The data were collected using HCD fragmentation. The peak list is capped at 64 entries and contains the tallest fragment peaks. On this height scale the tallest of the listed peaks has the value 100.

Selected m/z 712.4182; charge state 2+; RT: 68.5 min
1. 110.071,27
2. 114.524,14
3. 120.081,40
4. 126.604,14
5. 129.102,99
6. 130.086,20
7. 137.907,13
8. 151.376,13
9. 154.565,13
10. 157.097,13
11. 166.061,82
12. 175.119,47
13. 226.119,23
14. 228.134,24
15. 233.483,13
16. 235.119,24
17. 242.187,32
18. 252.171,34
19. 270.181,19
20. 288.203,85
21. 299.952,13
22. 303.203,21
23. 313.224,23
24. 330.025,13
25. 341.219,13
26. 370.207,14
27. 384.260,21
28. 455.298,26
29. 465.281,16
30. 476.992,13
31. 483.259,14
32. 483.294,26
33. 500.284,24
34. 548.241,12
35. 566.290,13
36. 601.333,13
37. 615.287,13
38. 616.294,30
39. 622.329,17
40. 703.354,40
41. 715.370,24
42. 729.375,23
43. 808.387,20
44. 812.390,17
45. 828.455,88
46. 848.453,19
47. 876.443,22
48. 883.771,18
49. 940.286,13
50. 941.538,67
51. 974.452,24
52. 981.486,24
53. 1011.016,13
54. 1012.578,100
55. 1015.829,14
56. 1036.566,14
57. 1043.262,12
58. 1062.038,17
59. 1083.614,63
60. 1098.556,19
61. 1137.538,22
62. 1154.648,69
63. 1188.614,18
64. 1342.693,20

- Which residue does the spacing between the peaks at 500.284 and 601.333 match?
  Observed 101.049, residue mass 101.048, matched to threonine (T).

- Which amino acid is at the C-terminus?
  That is arginine (R).

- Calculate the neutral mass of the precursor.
  1422.822 Da; that is (m/z − 1.00728) times 2.

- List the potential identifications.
  RIAAAILNTPDLR
How sure: 0.90

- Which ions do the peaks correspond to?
  m/z 175.119: y1
m/z 288.203: y2
m/z 341.219: int ILN
m/z 483.259: y4-NH3
m/z 500.284: y4
m/z 601.333: y5
m/z 715.370: y6
m/z 828.455: y7
m/z 941.538: y8
m/z 1012.578: y9
m/z 1083.614: y10
m/z 1154.648: y11

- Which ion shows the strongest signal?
  The m/z 1012.578 peak is y9, meaning the last 9 residues (AILNTPDLR), charge 1+.